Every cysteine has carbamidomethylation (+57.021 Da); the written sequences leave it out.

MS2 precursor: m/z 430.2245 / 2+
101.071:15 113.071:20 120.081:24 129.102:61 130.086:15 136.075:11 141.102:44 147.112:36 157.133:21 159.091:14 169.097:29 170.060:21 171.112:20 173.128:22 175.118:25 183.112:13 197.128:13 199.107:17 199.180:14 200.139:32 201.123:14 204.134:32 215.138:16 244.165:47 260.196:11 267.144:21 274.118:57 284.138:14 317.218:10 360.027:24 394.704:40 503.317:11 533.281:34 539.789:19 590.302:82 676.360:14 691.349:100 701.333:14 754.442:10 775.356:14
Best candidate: APTGPFNR, high, 99%
Mods: none
Mass error: -0.4 ppm
Share of listed intensity explained: 38%
Backbone bonds with an ion: 5 of 7
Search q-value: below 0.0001
Source protein: Tropomodulin-1-like (LOC116299878, A0A6P8IEN3)
Neutral mass: 858.434 Da
Peak identities:
imm(F): 120.081
a2: 141.102
b2: 169.097
y1: 175.118
y4^2+: 267.144
y7^2+: 394.704
y4: 533.281
y5: 590.302
y6: 691.349

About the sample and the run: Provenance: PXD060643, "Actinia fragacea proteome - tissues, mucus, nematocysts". The sample under study is from Actinia fragacea. Recorded for this sample: material: nematocysts; extract: SDT buffer protein extract, trypsin digest. Cleavage enzyme: trypsin. The instrument was Q Exactive HF.